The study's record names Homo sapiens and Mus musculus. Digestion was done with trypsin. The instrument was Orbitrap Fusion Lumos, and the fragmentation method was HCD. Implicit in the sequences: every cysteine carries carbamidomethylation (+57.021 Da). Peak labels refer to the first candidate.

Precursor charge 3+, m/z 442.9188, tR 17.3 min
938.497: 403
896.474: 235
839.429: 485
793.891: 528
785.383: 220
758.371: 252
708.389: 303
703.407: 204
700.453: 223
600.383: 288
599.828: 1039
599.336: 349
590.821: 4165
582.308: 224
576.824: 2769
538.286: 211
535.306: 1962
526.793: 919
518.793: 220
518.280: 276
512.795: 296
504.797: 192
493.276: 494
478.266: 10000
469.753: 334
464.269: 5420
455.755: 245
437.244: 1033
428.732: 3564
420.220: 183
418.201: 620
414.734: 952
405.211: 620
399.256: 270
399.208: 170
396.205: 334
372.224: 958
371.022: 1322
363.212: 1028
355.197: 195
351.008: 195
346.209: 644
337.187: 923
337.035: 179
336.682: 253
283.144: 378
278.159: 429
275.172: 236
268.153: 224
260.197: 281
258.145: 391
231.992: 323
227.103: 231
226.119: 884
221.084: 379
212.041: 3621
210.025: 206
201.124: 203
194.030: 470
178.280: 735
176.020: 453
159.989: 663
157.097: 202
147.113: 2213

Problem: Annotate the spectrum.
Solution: 147.113 [y1 +K], 275.172 [y2 +Q], 372.224 [y3 +P], 337.187 [y6++ +AMV], 399.208 [b3 +RNQ], 278.159 [b4++ +R], 363.212 [b6++ +VA], 428.732 [b7++ +M], 478.266 [b8++ +V], 526.793 [b9++ +P], 590.821 [b10++ +Q], 258.145 [y2-NH3], 355.197 [y3-NH3], 538.286 [b4-NH3], 708.389 [b6-NH3], 839.429 [b7-NH3], 420.220 [b7-NH3++], 938.497 [b8-NH3], 469.753 [b8-NH3++], 518.280 [b9-NH3++], 582.308 [b10-NH3++], 437.244 [precursor-NH3+++], 226.119 [PQ internal]

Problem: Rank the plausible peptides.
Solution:
1) RNQRVAMVPQK - 99%

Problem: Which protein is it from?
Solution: Protein lin-9 homolog (LIN9, Q5TKA1, Homo sapiens), residues 79 to 89.

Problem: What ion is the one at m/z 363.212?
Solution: The annotation at m/z 363.212 is b6++, which stands for the first 6 residues (RNQRVA), charge 2+.

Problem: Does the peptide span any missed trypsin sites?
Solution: Missed after R1 and R4; count 2.